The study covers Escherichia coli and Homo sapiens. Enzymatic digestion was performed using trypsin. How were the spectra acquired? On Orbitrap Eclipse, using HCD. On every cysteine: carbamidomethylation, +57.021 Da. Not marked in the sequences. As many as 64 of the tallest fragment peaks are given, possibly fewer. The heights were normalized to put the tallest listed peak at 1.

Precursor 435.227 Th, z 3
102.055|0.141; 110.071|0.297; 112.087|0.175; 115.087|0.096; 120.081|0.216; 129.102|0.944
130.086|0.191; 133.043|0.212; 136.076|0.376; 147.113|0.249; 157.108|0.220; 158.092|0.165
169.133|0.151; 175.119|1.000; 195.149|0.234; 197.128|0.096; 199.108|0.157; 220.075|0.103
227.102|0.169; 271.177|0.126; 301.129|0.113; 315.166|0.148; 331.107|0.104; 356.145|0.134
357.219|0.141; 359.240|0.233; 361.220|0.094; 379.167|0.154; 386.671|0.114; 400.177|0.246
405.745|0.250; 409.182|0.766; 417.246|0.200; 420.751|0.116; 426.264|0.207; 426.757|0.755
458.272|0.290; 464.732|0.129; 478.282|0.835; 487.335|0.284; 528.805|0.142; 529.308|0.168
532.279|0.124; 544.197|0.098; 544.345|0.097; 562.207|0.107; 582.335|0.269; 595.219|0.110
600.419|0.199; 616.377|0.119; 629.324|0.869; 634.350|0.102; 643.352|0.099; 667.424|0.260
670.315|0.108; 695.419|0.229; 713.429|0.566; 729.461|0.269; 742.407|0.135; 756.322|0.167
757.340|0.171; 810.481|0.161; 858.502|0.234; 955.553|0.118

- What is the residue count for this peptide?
  Peptide length = 10 residues.

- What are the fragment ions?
  175.119 y1, 359.240 y2, 487.335 y3, 600.419 y4, 729.461 y5, 858.502 y6, 955.553 y7, 478.282 y7++, 528.805 y8++, 157.108 y1-H2O, 158.092 y1-NH3, 420.751 y6-H2O++, 331.107 b3-H2O, 133.043 a1, 220.075 a2, 356.145 internal PEE, 102.055 imm E, 112.087 imm R-NH3, 529.308 y8++ isotope

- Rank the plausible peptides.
  CSTPEEIKK[Propionyl]R
P(correct): 85%
Lower-ranked matches: none of these [15%]

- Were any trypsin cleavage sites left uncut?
  1 missed, following K8.

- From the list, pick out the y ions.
  y1, y2, y3, y4, y5, y6, y7 and y8.

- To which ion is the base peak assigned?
  That's y1 at m/z 175.119, in other words the last residue (R), charge 1+.

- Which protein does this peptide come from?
  Destrin (DSTN, P60981, Homo sapiens), residues 23 to 32.